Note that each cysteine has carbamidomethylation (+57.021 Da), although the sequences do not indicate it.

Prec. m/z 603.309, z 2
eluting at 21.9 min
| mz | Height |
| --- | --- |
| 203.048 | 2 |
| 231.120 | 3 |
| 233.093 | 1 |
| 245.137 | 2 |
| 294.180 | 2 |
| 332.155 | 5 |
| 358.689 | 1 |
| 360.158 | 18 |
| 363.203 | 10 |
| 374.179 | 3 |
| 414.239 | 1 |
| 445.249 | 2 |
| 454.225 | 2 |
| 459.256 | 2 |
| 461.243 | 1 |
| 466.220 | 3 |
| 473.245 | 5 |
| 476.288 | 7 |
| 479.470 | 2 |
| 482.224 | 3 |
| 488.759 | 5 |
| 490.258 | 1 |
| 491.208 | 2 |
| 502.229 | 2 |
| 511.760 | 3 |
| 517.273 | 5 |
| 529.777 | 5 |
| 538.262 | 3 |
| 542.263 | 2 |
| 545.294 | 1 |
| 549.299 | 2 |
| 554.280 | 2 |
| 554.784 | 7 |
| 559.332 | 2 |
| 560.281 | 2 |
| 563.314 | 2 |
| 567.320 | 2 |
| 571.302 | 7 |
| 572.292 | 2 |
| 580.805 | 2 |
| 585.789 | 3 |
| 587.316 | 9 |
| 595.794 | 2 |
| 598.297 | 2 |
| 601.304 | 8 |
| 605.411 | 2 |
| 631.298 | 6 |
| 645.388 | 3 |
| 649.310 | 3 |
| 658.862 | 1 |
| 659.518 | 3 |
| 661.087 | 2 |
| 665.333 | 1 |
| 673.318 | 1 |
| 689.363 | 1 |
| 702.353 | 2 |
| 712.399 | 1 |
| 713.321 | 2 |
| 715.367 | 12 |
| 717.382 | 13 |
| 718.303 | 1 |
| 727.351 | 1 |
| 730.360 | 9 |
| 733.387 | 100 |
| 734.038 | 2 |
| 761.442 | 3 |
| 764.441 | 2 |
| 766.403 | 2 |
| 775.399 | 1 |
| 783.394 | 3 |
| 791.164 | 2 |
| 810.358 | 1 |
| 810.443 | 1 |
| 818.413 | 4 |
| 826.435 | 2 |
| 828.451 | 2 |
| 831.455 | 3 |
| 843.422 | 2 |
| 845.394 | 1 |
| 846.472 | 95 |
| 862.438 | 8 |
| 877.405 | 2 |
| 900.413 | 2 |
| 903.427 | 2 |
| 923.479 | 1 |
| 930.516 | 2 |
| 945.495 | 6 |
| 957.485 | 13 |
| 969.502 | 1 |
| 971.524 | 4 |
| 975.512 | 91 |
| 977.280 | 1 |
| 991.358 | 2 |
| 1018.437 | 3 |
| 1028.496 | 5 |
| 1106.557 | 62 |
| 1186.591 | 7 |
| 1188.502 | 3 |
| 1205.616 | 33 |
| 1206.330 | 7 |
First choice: VMEIQEISTR, near certain
Modifications: none
Theoretical neutral mass: 1204.6122 Da
Share of listed intensity explained: 61%
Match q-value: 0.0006
Measured neutral mass: 1204.603 Da
Residues whose order the peaks leave open: S8-R10
Assigned peaks: 733.387 is y6, 846.472 is y7, 975.512 is y8, 1106.557 is y9, 360.158 is b3, 715.367 is y6-H2O, 363.203 is y3, 587.316 is y5-H2O, 601.304 is b5, 476.288 is y4, 473.245 is b4, 231.120 is b2, 374.179 is internal-MEI, 445.249 is a4, 828.451 is y7-H2O, 843.422 is b7, 713.321 is b6-NH3, 459.256 is y4-NH3, 358.689 is y6-NH3++

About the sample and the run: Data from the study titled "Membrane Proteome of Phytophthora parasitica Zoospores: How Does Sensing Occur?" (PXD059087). Sample origin: Phytophthora nicotianae. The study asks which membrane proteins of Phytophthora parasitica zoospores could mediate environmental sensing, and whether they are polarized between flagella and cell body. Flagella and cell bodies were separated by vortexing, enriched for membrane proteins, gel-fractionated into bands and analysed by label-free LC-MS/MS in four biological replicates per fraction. The sample: material: zoospore cell body membrane fraction; time: zoospore stage; medium: V8 liquid medium, then 2% water agar for 7 days, zoospores released in water; extract: membrane-enriched (Mem-PER), SDS-PAGE gel band in-gel tryptic digest. Digestion enzyme: trypsin. The peptides were measured on timsTOF Pro.